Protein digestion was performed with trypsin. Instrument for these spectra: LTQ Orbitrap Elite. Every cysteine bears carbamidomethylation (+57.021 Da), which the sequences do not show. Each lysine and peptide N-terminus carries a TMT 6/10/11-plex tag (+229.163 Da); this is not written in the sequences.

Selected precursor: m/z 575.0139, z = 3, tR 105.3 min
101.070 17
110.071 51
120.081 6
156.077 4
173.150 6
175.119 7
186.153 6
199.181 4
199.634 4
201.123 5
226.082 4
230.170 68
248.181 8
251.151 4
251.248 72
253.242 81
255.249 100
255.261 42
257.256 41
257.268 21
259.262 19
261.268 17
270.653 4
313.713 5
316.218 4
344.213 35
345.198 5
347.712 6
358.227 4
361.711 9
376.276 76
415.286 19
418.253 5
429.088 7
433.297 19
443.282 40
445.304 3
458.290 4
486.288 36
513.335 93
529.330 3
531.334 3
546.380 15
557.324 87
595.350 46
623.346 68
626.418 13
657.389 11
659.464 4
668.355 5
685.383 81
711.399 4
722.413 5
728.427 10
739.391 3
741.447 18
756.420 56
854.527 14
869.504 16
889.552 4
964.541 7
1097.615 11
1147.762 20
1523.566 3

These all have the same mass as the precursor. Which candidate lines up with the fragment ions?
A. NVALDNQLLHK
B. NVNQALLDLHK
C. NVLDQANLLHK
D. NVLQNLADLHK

B, NVNQALLDLHK. Ion matches (b and y): 7 for A, 13 for B, 7 for C and 8 for D.

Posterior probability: 99%
Fragment ions: {"513.335": "y2", "557.324": "b3", "685.383": "b4", "376.276": "y1", "230.170": "cleaved tag", "756.420": "b5", "110.071": "H immonium", "443.282": "b2", "344.213": "b1", "415.286": "a2", "741.447": "y4", "101.070": "Q immonium", "869.504": "b6", "854.527": "y5", "626.418": "y3", "657.389": "a4", "1097.615": "b8", "728.427": "a5", "668.355": "b4-NH3", "313.713": "y3++", "316.218": "a1", "251.151": "internal LH", "739.391": "b5-NH3", "529.330": "a3"}